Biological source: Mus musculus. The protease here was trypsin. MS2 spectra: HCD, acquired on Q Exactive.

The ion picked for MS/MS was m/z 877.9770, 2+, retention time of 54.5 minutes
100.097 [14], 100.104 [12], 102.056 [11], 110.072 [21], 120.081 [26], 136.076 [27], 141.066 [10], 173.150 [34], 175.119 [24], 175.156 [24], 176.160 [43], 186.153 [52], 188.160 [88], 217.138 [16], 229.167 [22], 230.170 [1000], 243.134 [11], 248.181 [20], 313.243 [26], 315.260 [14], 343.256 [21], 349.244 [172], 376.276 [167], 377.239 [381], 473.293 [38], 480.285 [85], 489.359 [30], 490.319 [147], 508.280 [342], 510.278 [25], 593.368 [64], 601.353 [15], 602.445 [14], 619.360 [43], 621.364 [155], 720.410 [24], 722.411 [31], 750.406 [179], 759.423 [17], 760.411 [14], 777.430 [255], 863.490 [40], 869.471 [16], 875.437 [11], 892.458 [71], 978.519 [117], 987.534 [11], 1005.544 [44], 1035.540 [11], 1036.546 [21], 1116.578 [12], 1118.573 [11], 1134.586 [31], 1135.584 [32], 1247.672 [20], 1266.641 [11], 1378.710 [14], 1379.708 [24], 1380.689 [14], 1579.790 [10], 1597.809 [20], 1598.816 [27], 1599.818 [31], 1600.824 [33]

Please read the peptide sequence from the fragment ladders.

A precursor at m/z 877.9770 with charge 2+ means a neutral mass of 1753.939 Da.

The y series is read from the C-terminus and starts from water plus a proton (19.018):
y1 376.276: +357.258 = K(+229.16)
y2 490.319: +114.043 = N
y3 619.360: +129.041 = E
y4 720.410: +101.050 = T
y5 777.430: +57.020 = G
y6 892.458: +115.028 = D
y7 1005.544: +113.086 = L/I
y8 1134.586: +129.042 = E
y9 1247.672: +113.086 = L/I
y10 1378.710: +131.038 = M
MH+ exceeds the last y ion by 376.24, corresponding to F with the terminal +229.16

The b ions, taken from the N-terminus, build up from a proton (1.007):
b1 377.239: +376.232 = F with the terminal +229.16
b2 508.280: +131.041 = M
b3 621.364: +113.084 = L/I
b4 750.406: +129.042 = E
b5 863.490: +113.084 = L/I
b6 978.519: +115.029 = D
b7 1035.540: +57.021 = G

Peptide matched to the spectrum: [+229.1629]-FMIELDGTENK[+229.1629], computed mass 1753.933 Da. These steps cannot tell L from I.

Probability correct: 99%
Ions assigned:
* 376.276 = y1
* 490.319 = y2
* 619.360 = y3
* 720.410 = y4
* 777.430 = y5
* 892.458 = y6
* 1005.544 = y7
* 1134.586 = y8
* 1247.672 = y9
* 1378.710 = y10
* 377.239 = b1
* 508.280 = b2
* 621.364 = b3
* 750.406 = b4
* 863.490 = b5
* 978.519 = b6
* 1035.540 = b7
* 473.293 = y2-NH3
* 601.353 = y3-H2O
* 759.423 = y5-H2O
* 760.411 = y5-NH3
* 875.437 = y6-NH3
* 987.534 = y7-H2O
* 1116.578 = y8-H2O
* 1118.573 = b8-H2O
* 349.244 = a1
* 480.285 = a2
* 593.368 = a3
* 722.411 = a4
* 243.134 = internal-IE
* 102.056 = immonium E
* 120.081 = immonium F
* 230.170 = cleaved tag
* 1135.584 = y8+i